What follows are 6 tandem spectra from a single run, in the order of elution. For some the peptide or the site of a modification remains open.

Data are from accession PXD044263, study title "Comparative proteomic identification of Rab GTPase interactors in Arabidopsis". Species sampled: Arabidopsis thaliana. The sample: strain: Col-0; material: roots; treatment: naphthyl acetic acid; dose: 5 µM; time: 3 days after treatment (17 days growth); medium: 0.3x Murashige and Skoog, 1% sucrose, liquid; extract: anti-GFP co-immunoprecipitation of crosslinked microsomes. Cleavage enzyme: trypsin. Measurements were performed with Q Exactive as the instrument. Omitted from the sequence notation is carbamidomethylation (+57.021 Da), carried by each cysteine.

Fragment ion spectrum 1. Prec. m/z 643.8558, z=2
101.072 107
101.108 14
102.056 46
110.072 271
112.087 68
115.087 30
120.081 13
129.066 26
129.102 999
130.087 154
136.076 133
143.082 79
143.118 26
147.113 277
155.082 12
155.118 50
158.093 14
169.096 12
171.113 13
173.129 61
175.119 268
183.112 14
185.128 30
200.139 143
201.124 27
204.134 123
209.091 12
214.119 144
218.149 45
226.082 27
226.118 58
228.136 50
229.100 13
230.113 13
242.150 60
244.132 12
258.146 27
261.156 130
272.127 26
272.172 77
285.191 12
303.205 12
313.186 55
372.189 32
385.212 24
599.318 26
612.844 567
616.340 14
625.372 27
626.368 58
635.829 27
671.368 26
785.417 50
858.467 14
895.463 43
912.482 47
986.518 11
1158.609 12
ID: KATQEINLQNK
Match confidence: very strong, 99%
Mods: none | Theoretical neutral mass: 1285.6990 Da | Precursor error: -1.5 ppm | Measured neutral mass: 1285.697 Da
Assigned peaks:
mz,ion
101.072,immonium Q
101.108,a1
102.056,immonium E
129.102,y1-H2O
130.087,y1-NH3
147.113,y1
183.112,b2-NH3
200.139,b2
244.132,y2-NH3
261.156,y2
372.189,y3-NH3
599.318,y5-NH3
616.340,y5
671.368,b6
785.417,b7
858.467,y7
986.518,y8
1158.609,y10

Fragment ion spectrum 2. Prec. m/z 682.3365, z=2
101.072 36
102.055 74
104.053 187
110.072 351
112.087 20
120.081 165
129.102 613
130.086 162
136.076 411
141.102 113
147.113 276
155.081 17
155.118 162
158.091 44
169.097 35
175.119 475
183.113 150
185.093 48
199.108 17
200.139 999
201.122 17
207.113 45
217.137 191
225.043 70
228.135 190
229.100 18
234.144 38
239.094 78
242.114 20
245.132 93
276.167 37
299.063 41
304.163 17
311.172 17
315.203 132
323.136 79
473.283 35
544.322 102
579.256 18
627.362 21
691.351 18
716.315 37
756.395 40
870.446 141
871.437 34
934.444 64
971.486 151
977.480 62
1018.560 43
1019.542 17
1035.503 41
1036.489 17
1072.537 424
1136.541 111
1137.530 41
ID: NITTNEM[Oxidation]ANALR
Match confidence: very strong, 99%
Mods: oxidation on M7 | Theoretical neutral mass: 1362.6562 Da | Precursor error: +1.7 ppm | Measured neutral mass: 1362.658 Da
Assigned peaks:
mz,ion
102.055,immonium E
104.053,immonium M
112.087,immonium R-NH3
158.091,y1-NH3
175.119,y1
200.139,a2
228.135,b2
311.172,b3-H2O
473.283,y4
544.322,y5
627.362,y6-CH4SO
691.351,y6
870.446,y8-CH4SO
934.444,y8
1072.537,y10-CH4SO
1136.541,y10

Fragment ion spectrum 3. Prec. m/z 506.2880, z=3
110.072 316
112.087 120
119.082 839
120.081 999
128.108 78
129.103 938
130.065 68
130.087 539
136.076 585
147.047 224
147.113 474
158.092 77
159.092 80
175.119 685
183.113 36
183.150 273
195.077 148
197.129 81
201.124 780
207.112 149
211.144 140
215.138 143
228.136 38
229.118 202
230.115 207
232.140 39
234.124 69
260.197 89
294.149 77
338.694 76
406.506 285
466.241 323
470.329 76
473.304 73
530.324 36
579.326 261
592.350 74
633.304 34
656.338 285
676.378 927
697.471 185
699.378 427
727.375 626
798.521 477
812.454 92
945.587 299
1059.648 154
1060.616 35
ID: TQDLNFTARPLLK
Match confidence: very strong, 99%
Mods: none | Theoretical neutral mass: 1515.8409 Da | Precursor error: +0.8 ppm | Measured neutral mass: 1515.842 Da
Assigned peaks:
mz,ion
112.087,immonium R-NH3
120.081,immonium F
129.103,y1-H2O
130.087,y1-NH3
147.113,y1
230.115,b2
260.197,y2
470.329,y4
473.304,y8 2+
530.324,y9 2+
697.471,y6
798.521,y7
945.587,y8
1059.648,y9

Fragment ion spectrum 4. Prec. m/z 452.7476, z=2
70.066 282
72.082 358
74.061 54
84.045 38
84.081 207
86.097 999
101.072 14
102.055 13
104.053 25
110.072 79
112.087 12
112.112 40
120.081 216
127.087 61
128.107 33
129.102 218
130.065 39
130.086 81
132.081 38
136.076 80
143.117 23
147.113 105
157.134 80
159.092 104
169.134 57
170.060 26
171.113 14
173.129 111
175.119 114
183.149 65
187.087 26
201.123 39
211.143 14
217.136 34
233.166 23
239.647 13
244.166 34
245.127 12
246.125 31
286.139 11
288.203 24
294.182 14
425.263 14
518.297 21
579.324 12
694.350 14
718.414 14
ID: WSITELR
Match confidence: moderate, 70%
Runners-up: WTVTLER, very weak, 5%
Different peptides fit this precursor.
Measured neutral mass: 903.481 Da
Assigned peaks (best match):
mz,ion
74.061,immonium T
84.045,immonium E-H2O
86.097,immonium L/I
102.055,immonium E
112.087,immonium R-NH3
159.092,immonium W
175.119,y1
246.125,a2
288.203,y2
518.297,y4
718.414,y6

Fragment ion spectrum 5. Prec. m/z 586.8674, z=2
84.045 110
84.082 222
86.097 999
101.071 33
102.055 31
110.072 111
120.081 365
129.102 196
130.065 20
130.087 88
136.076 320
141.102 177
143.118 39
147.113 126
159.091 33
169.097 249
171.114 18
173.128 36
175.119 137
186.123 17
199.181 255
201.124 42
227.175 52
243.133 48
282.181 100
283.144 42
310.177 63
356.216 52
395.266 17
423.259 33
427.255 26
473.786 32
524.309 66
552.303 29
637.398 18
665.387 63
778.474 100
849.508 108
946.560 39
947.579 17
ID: LIPAILELYK
Match confidence: very strong, 99%
Mods: none | Theoretical neutral mass: 1171.7216 Da | Precursor error: -1.2 ppm | Measured neutral mass: 1171.720 Da
Assigned peaks:
mz,ion
84.045,immonium E-H2O
84.082,immonium K-NH3
86.097,immonium L/I
102.055,immonium E
129.102,y1-H2O
130.087,y1-NH3
136.076,immonium Y
141.102,internal PA-CO
147.113,y1
169.097,internal PA
199.181,a2
227.175,b2
243.133,internal LE
282.181,internal IPA
310.177,y2
356.216,internal ILE
395.266,b4
423.259,y3
427.255,internal AILE
473.786,y8 2+
524.309,internal PAILE
552.303,y4
665.387,y5
778.474,y6
849.508,y7
946.560,y8

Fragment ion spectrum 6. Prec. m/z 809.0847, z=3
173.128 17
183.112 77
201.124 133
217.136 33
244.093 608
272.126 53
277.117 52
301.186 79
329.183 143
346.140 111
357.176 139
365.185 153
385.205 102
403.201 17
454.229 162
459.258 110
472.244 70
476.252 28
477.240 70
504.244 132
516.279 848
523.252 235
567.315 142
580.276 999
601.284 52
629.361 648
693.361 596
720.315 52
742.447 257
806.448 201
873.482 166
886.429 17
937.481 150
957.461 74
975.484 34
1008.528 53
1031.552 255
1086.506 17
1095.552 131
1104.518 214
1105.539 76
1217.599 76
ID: GADLFESIAAEIISAMILGGTM[Oxidation]AK
Match confidence: very strong, 99%
Mods: oxidation on M22 | Theoretical neutral mass: 2424.2280 Da | Precursor error: +1.7 ppm | Measured neutral mass: 2424.232 Da
Assigned peaks:
mz,ion
201.124,y2-NH3
244.093,b3
272.126,internal AAE
277.117,internal FE
301.186,y3-CH4SO
329.183,a4
357.176,b4
365.185,y3
385.205,internal IAAE
403.201,internal ISAM
459.258,y5-CH4SO
476.252,a5
504.244,b5
516.279,y6-CH4SO
523.252,y5
580.276,y6
629.361,y7-CH4SO
693.361,y7
720.315,b7
742.447,y8-CH4SO
806.448,y8
873.482,y9-CH4SO
886.429,b9-H2O
937.481,y9
957.461,b10-H2O
975.484,b10
1008.528,y10
1031.552,y11-CH4SO
1086.506,b11-H2O
1095.552,y11
1104.518,b11
1217.599,b12